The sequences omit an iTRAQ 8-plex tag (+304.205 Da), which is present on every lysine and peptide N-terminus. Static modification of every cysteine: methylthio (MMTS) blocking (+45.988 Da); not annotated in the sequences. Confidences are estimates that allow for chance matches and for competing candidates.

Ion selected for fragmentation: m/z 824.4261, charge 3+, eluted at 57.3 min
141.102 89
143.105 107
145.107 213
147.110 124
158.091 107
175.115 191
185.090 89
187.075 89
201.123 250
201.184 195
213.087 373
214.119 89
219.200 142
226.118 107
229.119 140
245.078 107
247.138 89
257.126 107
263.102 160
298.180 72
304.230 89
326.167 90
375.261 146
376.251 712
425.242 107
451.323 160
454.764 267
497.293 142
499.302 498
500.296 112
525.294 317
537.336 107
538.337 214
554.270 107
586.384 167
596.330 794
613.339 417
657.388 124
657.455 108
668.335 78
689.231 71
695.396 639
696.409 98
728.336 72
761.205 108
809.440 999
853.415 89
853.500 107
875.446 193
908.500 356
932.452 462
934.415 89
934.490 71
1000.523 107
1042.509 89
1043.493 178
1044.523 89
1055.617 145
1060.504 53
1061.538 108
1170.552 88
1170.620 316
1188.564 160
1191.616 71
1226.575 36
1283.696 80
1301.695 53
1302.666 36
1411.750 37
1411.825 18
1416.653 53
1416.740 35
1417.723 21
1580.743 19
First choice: GYAVNVFDIQQGFDNPQVR
Reliability: 99%
Modifications: only the fixed ones; Molecular formula: C104[13C]7H167N30[15N]O33; Calculated mass: 2470.2548 Da; Cleavages seen: 14 of 18; From protein: Sterol-4-alpha-carboxylate 3-dehydrogenase, decarboxylating (NSDHL, Q15738); Organism: Homo sapiens
Peak assignments:
y1-NH3: 158.09
y1: 175.12
int VN: 214.12
int PQ: 226.12
int FD: 263.10
a2: 497.29
y4: 499.30
b2: 525.29
b3: 596.33
y5: 613.34
b4: 695.40
b5: 809.44
y7: 875.45
b6: 908.50
y8: 932.45
y9-H2O: 1042.51
y9-NH3: 1043.49
y9: 1060.50
y10-H2O: 1170.55
b8: 1170.62
y10: 1188.56
b9: 1283.70
b10: 1411.75
y12: 1416.65

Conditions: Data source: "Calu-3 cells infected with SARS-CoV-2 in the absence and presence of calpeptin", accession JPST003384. Species sampled: Homo sapiens. Conditions of this sample: strain: Calu-3; material: cells. For digestion, trypsin was used. The experiment used TripleTOF 5600 as its mass spectrometer.